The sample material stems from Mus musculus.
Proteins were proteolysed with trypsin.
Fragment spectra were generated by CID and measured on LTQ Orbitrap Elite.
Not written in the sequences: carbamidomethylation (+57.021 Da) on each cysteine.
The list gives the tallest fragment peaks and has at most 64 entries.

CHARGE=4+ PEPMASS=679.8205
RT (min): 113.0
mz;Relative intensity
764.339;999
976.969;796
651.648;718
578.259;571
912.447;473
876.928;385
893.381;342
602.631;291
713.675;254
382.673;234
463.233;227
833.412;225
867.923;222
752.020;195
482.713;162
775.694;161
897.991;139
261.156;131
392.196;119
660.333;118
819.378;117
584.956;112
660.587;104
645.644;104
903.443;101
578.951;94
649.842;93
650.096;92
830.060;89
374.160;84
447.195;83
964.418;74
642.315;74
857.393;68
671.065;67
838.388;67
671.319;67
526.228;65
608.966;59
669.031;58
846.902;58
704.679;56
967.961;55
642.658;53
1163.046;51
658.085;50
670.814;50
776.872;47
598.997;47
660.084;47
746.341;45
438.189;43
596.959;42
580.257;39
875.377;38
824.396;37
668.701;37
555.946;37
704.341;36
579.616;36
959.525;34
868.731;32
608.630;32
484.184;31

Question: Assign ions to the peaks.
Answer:
ion	m/z
y3	261.156
y4	392.196
y5	463.233
y6	578.259
y7	764.339
y7^2	382.673
y8	893.381
y8^2	447.195
y9	964.418
y9^2	482.713
y10^2	526.228
y23^3	830.060
b14^2	776.872
b15^2	833.412
b15^3	555.946
b16^2	876.928
b16^3	584.956
b17^2	912.447
b17^3	608.630
b18^2	976.969
b18^3	651.648
b19^3	713.675
b20^3	752.020
b21^2	1163.046
b21^3	775.694
b22^3	819.378
b23^3	838.388
b24^3	857.393
y7-17^2	374.160
y8-18	875.377
y8-18^2	438.189
b16-18^2	867.923
b17-18^2	903.443
b18-18^2	967.961
b17^3 13C	608.966

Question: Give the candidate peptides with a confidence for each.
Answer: LDGSTSHQNLRVEDLSAEWDAMGGK
ID confidence: very strong
Could also be: none in contention